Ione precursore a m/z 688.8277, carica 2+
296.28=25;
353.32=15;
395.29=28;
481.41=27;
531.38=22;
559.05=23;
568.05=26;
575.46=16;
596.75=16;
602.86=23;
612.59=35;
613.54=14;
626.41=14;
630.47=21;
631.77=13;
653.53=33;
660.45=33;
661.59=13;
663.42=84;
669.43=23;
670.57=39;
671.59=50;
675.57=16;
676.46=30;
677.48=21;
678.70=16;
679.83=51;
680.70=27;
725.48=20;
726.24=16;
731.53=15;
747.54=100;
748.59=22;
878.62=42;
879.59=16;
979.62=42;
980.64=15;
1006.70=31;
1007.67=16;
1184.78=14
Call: ELQQMSEDQIR
Estimated probability: 99%
Modifications: none | Formula: C55H93N17O22S | Calculated monoisotopic mass: 1375.6402 Da | Matched intensity: 42% | Bonds covered: 6 of 10 | Species: Selaginella moellendorffii
Fragment matches:
- 531.38: y4
- 660.45: y5
- 747.54: y6
- 878.62: y7
- 1006.70: y8
- 568.05: y9++
- 630.47: b5
- 559.05: y9-H2O++
- 353.32: b3-H2O
- 481.41: b4-H2O
- 679.83: precursor-H2O++
- 661.59: y5 isotope
- 748.59: y6 isotope
- 879.59: y7 isotope
- 1007.67: y8 isotope

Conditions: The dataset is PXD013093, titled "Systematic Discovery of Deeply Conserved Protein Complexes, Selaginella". The sample material stems from Selaginella moellendorffii. Sample conditions: run type: fraction series; material: green tissue; extract: native protein extract, size exclusion chromatography; fraction: SEC fraction 20. Protease for the digest: trypsin. Spectra were acquired on Orbitrap Fusion Lumos. Fragments were measured at unit resolution, so match them within 0.5 m/z.